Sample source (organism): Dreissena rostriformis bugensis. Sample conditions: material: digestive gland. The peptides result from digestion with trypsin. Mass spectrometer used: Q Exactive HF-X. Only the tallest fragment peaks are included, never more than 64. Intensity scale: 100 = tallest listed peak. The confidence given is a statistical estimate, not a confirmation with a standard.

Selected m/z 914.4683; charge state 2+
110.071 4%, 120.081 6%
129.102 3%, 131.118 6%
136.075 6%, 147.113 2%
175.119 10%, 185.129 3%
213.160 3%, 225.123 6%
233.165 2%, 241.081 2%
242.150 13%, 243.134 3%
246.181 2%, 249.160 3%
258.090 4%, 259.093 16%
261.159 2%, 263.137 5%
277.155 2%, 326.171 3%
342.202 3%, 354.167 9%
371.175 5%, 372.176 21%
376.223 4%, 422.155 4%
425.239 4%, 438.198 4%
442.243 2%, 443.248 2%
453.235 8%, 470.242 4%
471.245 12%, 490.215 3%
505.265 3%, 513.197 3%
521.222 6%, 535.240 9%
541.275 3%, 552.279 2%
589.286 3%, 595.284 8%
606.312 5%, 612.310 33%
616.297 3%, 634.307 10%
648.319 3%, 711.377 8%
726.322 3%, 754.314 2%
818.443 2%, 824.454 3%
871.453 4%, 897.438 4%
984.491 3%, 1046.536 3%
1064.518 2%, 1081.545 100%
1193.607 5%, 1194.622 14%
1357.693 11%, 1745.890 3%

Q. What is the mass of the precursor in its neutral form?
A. 1826.922 Da, from (m/z − 1.00728) × 2.

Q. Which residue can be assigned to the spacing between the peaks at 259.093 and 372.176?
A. Here the gap is 113.083, a match for leucine or isoleucine (L/I) with its residue mass of 113.084.

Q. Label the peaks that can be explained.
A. {"y1+ +R": 175.119, "y5+": 612.310, "y6+ +V": 711.377, "y7+ +I": 824.454, "y8+ +C(+57.02)": 984.491, "y9+ +P": 1081.545, "y9++": 541.275, "y10+ +I": 1194.622, "y11+ +Y": 1357.693, "b2+ +EE": 259.093, "b3+ +I": 372.176, "b4+ +V": 471.245, "b5+ +Y": 634.307, "y5-NH3+": 595.284, "y9-NH3+": 1064.518, "b2-H2O+": 241.081, "b3-H2O+": 354.167, "b4-H2O+": 453.235, "b5-H2O+": 616.297, "a4+": 443.248, "a5+": 606.312, "int(IV)": 213.160, "int(EI-H2O)": 225.123, "int(EI)": 243.134, "int(YI-CO)": 249.160, "int(PC(+57.02))": 258.090, "int(VY)": 263.137, "int(YI)": 277.155, "int(EIV)": 342.202, "int(IPC(+57.02))": 371.175, "int(IVY)": 376.223, "int(PPQD)": 438.198, "int(PC(+57.02)IV)": 470.242, "int(EIVY)": 505.265, "imm. Y": 136.075}

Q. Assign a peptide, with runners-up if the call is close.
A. EEIVYIPC(+57.02)IVPPQDR
How sure: very high

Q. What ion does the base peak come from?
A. Peak m/z 1081.545 -> y9+: the last 9 residues (PCIVPPQDR), charge 1+.

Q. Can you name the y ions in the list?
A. y1, y5, y6, y7, y8, y9, y10 and y11.

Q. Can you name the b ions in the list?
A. b2, b3, b4 and b5.